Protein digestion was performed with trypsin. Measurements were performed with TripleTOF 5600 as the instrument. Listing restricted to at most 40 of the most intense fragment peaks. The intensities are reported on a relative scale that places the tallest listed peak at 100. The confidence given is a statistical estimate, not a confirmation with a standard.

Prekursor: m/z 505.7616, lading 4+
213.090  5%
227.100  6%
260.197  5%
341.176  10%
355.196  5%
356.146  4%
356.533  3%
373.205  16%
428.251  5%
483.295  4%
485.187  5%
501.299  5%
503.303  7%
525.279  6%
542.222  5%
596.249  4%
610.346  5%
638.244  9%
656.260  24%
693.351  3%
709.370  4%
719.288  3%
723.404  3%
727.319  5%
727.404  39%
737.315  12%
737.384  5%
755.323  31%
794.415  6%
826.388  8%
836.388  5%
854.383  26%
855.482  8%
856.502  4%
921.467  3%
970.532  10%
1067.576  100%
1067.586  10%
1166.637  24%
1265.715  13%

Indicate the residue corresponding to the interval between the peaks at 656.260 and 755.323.
That is a gap of 99.063, so it matches valine (V) (residue mass 99.068).

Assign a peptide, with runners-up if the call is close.
GPEEEGGVVVPDKPEKPEK (confident)

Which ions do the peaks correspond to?
373.205 → y3 +PEK
501.299 → y4 +K
727.404 → y6 +PE
855.482 → y7 +K
428.251 → y7 2+
970.532 → y8 +D
1067.576 → y9 +P
356.533 → y9 3+
1166.637 → y10 +V
1265.715 → y11 +V
656.260 → b7
755.323 → b8 +V
854.383 → b9 +V
355.196 → y3-H2O
483.295 → y4-H2O
525.279 → y9-H2O 2+
638.244 → b7-H2O
737.315 → b8-H2O
836.388 → b9-H2O
356.146 → PEE internal
485.187 → PEEE internal

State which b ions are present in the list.
b7, b8 and b9.

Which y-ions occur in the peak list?
y3, y4, y6, y7, y8, y9, y10 and y11.